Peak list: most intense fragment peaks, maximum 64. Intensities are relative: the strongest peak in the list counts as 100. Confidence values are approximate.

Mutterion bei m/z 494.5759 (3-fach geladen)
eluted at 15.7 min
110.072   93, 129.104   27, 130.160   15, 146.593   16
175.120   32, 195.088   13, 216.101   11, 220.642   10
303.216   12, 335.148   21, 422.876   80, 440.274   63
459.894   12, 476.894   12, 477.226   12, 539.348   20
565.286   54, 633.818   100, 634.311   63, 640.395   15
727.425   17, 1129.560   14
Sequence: SQHGESESTVHKR (0.99)
Modifications: none | Formula: C59H96N22O23 | Calculated monoisotopic mass: 1480.7019 Da | Cleavages seen: 8 of 12 | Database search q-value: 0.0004 | Protein match: Filaggrin-2 (FLG2, Q5D862) | Residues: 1906-1918 | Species: Homo sapiens | Neutral mass: 1480.706 Da
Peaks accounted for:
633.818  y11^2
110.072  immonium H
440.274  y3
565.286  y10^2
175.120  y1
335.148  b3-18
539.348  y4
727.425  y6
640.395  y5
1129.560  y10
195.088  int(HG)
303.216  y2
216.101  b2
220.642  y3^2

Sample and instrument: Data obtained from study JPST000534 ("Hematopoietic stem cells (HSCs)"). The sample material stems from Mus musculus. Sample conditions: material: hematopoietic stem cells. Enzyme: trypsin. Recorded on Orbitrap Fusion Lumos.